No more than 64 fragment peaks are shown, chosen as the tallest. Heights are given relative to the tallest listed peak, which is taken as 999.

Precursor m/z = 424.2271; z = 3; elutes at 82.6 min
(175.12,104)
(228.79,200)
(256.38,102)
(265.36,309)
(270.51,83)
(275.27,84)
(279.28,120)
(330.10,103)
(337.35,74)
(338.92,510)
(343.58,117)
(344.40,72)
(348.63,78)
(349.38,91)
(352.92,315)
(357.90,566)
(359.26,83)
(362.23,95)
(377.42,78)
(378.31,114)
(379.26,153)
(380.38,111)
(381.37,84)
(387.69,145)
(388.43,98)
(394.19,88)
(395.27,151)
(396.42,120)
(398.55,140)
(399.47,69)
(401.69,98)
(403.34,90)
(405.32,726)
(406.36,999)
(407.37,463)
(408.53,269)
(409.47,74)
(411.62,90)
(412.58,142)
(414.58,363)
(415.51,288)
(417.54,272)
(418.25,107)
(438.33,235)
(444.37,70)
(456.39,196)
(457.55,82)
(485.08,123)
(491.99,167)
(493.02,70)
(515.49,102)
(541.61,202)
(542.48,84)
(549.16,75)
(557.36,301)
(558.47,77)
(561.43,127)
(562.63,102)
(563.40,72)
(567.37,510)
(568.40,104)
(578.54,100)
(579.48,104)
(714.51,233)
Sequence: LQDVTFSSFVK, 0.99
Elemental formula: C59H91N13O18
Intensity explained: 25%
From protein: Fibrocystin (PKHD1, P08F94)
Protein positions: 3275-3285
Taxon: Homo sapiens
Measured neutral mass: 1269.659 Da
Explained peaks: b5^2 279.28; b6^2 352.92; y6^2 357.90; b4-H2O 438.33; b4 456.39; b4 13C 457.55; y9^2 515.49; b5 557.36; b5 13C 558.47; y5 567.37; y5 13C 568.40; y10^2 579.48; y6 714.51

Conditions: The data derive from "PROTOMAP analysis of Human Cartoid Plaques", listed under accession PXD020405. The origin of the sample is Homo sapiens. Recorded for this sample: material: carotid atherosclerotic plaque tissue; clinical group: carotid atherosclerosis; method: SDS-PAGE in-gel tryptic digest, label-free LC-MS/MS; fraction: gel band 10. Proteolysis: trypsin. Precursors were fragmented using CID. Fragments were measured at unit resolution, so match them within 0.5 m/z.